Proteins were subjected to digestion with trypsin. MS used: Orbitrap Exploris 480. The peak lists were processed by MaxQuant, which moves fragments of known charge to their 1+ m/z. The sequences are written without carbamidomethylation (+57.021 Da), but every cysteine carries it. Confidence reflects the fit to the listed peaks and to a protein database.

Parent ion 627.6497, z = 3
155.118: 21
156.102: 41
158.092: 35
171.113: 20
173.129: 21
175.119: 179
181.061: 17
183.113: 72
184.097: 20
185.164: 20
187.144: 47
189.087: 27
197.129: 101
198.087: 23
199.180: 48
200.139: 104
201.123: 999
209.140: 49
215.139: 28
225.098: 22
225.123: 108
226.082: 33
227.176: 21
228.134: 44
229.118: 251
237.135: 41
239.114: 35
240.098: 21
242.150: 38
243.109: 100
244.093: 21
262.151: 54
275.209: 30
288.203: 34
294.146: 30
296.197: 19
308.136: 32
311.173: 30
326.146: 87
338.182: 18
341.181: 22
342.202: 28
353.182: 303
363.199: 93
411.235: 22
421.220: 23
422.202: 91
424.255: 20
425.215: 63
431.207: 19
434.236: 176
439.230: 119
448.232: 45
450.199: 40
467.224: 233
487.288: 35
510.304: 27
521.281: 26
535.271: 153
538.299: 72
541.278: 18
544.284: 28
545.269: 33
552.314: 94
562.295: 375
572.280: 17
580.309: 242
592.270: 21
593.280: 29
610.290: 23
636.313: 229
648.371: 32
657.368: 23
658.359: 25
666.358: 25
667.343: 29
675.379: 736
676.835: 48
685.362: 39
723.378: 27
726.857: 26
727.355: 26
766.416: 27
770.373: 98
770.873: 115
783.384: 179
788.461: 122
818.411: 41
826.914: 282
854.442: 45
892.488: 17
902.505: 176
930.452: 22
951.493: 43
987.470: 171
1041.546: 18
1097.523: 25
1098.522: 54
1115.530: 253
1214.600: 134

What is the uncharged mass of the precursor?
1879.927 Da, calculated as (m/z − 1.00728) × 3.

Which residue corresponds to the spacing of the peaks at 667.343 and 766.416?
The peaks are 99.073 apart, matching valine (V) with residue mass 99.068.

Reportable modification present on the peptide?
Yes. On the peptide: deamidation on N1.

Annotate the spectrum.
175.119 → y1 +R
288.203 → y2 +L
448.232 → y3 +C
535.271 → y4 +S
636.313 → y5 +T
783.384 → y6 +F
930.452 → y7 +F
987.470 → y8 +G
1115.530 → y9 +Q
1214.600 → y10 +V
726.857 → y12^2+ +TH
770.373 → y13^2+ +S
826.914 → y14^2+ +L
229.118 → b2 +N(deam)L
342.202 → b3 +L
667.343 → b6 +STH
766.416 → b7 +V
951.493 → b9 +QG
158.092 → y1-NH3
431.207 → y3-NH3
1097.523 → y9-H2O
201.123 → a2
189.087 → internal-ST
199.180 → internal-LL-CO
200.139 → internal-VQ-CO
209.140 → internal-HV-CO
227.176 → internal-LL
228.134 → internal-VQ
237.135 → internal-HV
239.114 → internal-TH
308.136 → internal-STH-H2O
326.146 → internal-STH
338.182 → internal-THV
425.215 → internal-STHV
439.230 → internal-LSTH
727.355 → y12^2+ 13C
770.873 → y13^2+ 13C

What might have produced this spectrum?
N(deam)LLSTHVQGFFTSCLR 0.98

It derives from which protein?
Serine-protein kinase ATM (ATM, Q13315), residues 1860 to 1875.